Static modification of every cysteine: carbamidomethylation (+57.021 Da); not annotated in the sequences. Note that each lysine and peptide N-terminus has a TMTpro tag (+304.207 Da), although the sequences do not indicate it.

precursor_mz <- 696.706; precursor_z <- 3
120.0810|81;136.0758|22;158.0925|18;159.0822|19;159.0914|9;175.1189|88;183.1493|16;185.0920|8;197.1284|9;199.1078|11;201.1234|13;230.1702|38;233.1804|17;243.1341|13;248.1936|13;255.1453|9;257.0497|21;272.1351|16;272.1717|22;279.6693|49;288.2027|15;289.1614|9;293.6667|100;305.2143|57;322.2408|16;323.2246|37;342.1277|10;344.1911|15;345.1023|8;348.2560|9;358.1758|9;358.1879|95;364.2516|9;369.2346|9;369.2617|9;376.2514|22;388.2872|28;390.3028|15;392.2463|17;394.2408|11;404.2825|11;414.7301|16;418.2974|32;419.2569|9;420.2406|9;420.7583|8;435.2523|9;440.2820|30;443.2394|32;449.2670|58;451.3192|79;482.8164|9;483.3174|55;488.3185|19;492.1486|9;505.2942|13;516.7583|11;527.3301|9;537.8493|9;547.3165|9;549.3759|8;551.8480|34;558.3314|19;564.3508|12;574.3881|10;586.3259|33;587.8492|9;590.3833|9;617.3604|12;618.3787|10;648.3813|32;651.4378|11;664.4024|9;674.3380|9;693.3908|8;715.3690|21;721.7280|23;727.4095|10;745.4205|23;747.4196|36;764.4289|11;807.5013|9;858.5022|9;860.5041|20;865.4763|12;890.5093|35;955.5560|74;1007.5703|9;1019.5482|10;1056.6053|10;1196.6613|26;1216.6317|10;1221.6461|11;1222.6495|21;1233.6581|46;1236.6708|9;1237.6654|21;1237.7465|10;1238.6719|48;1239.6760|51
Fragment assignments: 293.67 [b3²⁺], 358.19 [b4²⁺], 175.12 [y1], 955.56 [y8], 449.27 [b2], 305.21 [intact tag], 586.33 [b3], 443.24 [b6²⁺], 1196.66 [y11-CH4SO], 745.42 [y6], 715.37 [b4], 558.33 [a3], 488.32 [y4], 158.09 [y1-NH3], 392.25 [b1], 414.73 [b5²⁺], 288.20 [y2], 617.36 [y5], 516.76 [b7²⁺], 1056.61 [y9], 727.41 [y6-H2O], 364.25 [a1], 858.50 [y7]
Leading candidate: SGHELGM[+15.9949]TPLQELSLR - 0.99
Chemical formula: C83[13C]7H151N23[15N]2O29S; Theoretical neutral mass: 2087.1006 Da; Matched intensity: 35%; Protein match: Brefeldin A-inhibited guanine nucleotide-exchange protein 2 (Arfgef2, Q7TSU1); Residues the ladder does not order: L13-S14

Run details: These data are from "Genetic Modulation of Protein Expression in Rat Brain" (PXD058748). The sample was taken from Rattus norvegicus. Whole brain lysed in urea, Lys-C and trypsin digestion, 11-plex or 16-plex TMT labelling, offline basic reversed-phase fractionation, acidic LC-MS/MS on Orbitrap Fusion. Peptides were generated by digestion with trypsin. Precursors were fragmented using HCD; instrument: Orbitrap Fusion.